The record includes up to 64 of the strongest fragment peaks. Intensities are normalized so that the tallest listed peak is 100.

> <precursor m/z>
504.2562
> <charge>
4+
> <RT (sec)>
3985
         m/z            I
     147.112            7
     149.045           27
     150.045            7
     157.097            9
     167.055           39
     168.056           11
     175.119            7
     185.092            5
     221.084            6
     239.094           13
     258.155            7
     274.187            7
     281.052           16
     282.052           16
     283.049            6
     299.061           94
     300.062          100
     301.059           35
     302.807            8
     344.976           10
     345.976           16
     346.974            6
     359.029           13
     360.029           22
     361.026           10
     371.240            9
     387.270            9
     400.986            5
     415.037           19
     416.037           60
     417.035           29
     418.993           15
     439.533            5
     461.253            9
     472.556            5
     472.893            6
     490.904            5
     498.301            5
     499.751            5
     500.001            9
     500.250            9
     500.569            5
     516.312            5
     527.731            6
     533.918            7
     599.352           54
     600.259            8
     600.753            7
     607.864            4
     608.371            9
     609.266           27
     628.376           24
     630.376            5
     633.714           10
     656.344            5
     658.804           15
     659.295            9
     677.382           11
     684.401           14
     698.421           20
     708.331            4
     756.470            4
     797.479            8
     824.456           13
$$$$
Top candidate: TRIIDVVYNASNNELVR plus a calcium ion in place of two protons (+37.947 Da), site not determined
Match confidence: very likely, 90%
Source protein: Small ribosomal subunit protein eS8 (Rps8, P62242)
Fragment assignments: 175.12 = y1 | 258.16 = b2 | 274.19 = y2 | 371.24 = b3 | 387.27 = y3 | 498.30 = internal RIID | 499.75 = prec-H2O 4+ | 500.00 = prec-NH3 4+ | 500.25 = prec-NH3 4+ 13C | 527.73 = y9 2+ | 599.35 = b5 | 600.26 = y10-H2O 2+ | 600.75 = y10-NH3 2+ | 609.27 = y10 2+ | 658.80 = y11 2+ | 698.42 = b6 | 708.33 = y12 2+ | 797.48 = b7

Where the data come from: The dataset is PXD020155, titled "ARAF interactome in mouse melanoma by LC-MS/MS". Sample origin: Mus musculus. Sample details: strain: NRAS-mutated mouse melanoma cells; material: cultured melanoma cells; medium: HAM F-12 with 10% fetal bovine serum; extract: anti-ARAF immunoprecipitation, on-bead tryptic digest. Proteolysis was carried out with trypsin. The measurements used Q Exactive HF-X as the mass spectrometer and HCD for fragmentation.